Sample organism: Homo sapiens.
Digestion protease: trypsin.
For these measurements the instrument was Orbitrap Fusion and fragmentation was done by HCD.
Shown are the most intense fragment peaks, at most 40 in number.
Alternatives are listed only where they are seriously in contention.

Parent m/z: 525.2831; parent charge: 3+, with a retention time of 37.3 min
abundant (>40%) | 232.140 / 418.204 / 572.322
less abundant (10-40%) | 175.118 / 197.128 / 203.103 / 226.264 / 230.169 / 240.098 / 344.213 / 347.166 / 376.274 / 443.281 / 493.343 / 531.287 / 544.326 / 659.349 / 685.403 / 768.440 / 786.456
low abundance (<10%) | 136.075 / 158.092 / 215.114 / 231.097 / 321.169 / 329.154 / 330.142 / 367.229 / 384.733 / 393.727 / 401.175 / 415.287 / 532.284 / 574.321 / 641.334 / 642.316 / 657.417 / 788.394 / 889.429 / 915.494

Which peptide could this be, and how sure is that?
(+229.16)-NVEITEQLAN(+0.98)GR
Probability correct: 99%
Other contenders: n/a

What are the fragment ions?
175.118 y1
232.140 y2
347.166 y3
418.204 y4
531.287 y5
659.349 y6
788.394 y7
889.429 y8
344.213 b1
443.281 b2
572.322 b3
685.403 b4
786.456 b5
915.494 b6
158.092 y1-NH3
215.114 y2-NH3
329.154 y3-H2O
330.142 y3-NH3
401.175 y4-NH3
642.316 y6-NH3
768.440 b5-H2O
415.287 a2
544.326 a3
657.417 a4
203.103 int(TE-CO)
231.097 int(TE)
230.169 tag ion

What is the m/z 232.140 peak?
Peak at m/z 232.140, assigned y2: the last 2 residues (GR), charge 1+.

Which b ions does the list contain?
b1, b2, b3, b4, b5 and b6.